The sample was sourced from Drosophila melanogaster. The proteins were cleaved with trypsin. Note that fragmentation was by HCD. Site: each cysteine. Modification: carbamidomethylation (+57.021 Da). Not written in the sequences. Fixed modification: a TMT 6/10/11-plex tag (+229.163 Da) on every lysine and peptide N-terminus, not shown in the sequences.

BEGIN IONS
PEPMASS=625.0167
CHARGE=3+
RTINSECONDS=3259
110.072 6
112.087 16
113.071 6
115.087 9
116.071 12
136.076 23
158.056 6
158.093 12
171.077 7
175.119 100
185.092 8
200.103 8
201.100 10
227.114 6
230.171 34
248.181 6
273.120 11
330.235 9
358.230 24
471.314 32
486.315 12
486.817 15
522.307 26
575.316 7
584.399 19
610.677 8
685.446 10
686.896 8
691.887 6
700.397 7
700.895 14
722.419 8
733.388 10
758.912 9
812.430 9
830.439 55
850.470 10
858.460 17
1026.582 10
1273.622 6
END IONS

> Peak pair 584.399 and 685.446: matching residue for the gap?
Delta = 101.047; match: threonine (T) (residue mass 101.048).

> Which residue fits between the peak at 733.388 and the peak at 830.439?
The spacing comes out at 97.051. That corresponds to proline (P), residue mass 97.053.

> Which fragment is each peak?
112.087 = immonium R-NH3 | 158.093 = y1-NH3 | 175.119 = y1 | 185.092 = PS internal | 230.171 = cleaved tag | 273.120 = y2-NH3 | 330.235 = a1 | 358.230 = b1 | 471.314 = b2 | 522.307 = b7 2+ | 575.316 = y5 | 584.399 = b3 | 685.446 = b4 | 700.397 = b11 2+ | 733.388 = y7 | 812.430 = y8-H2O | 830.439 = y8 | 1026.582 = b7-NH3

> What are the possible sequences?
- QLITSRDPSATALDR, 0.99